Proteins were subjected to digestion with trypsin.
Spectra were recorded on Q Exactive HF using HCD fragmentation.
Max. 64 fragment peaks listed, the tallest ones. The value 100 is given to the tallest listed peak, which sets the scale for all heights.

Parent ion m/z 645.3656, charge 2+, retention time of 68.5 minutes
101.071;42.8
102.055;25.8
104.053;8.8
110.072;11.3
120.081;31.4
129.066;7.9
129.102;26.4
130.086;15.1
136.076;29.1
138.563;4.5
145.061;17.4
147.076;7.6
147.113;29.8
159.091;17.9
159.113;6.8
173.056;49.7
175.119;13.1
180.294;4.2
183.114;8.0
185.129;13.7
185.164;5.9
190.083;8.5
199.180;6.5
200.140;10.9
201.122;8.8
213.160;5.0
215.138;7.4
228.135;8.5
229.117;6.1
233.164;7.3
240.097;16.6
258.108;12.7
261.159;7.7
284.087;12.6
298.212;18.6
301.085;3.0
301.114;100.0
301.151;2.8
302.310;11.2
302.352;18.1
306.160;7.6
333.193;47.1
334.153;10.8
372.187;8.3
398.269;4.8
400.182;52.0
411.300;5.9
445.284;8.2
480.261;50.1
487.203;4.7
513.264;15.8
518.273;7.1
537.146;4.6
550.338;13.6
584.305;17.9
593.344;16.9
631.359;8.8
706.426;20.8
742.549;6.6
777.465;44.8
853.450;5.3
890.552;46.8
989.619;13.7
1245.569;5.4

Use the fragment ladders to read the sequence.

A neutral mass of 1288.717 Da follows from the precursor at m/z 645.3656 with charge 2+.

Take water plus a proton (19.018) as the start and read the y series from the C-terminus:
y1 147.113: +128.095 = K
y2 333.193: +186.080 = W
y3 480.261: +147.068 = F
y4 593.344: +113.083 = L/I
y5 706.426: +113.082 = L/I
y6 777.465: +71.039 = A
y7 890.552: +113.087 = L/I
y8 989.619: +99.067 = V
Remainder from the last y ion to MH+: 300.10 = possibly H + Y, or N + W (order not shown)

For the b series, read from the N-terminus and start from a proton (1.007):
b? 173.056: +172.049 = possibly D + G (order not shown)
b? 301.114: +128.058 = Q
b? 400.182: +99.068 = V
b? 513.264: +113.082 = L/I
b? 584.305: +71.041 = A

From these steps alone: <172.049>QVLALLFWK. Leu and Ile weigh the same, so both are written L.

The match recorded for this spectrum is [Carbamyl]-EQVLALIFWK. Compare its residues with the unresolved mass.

172.049 = [Carbamyl]-E (calculated 172.048)
The whole peptide comes to 1288.718 Da, against 1288.717 measured.

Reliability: 90%
Ion assignments: 147.113 (y1+), 333.193 (y2+), 480.261 (y3+), 593.344 (y4+), 706.426 (y5+), 777.465 (y6+), 890.552 (y7+), 989.619 (y8+), 173.056 (b1+), 301.114 (b2+), 400.182 (b3+), 513.264 (b4+), 584.305 (b5+), 129.102 (y1-H2O+), 130.086 (y1-NH3+), 284.087 (b2-NH3+), 145.061 (a1+), 372.187 (a3+), 185.129 (internal LA), 185.164 (internal VL-CO), 200.140 (internal QV-CO), 213.160 (internal VL), 228.135 (internal QV), 233.164 (internal IF-CO), 261.159 (internal IF), 298.212 (internal LAL), 306.160 (internal FW-CO), 334.153 (internal FW), 411.300 (internal LALI), 445.284 (internal ALIF), 101.071 (immonium Q), 102.055 (immonium E), 120.081 (immonium F), 159.091 (immonium W)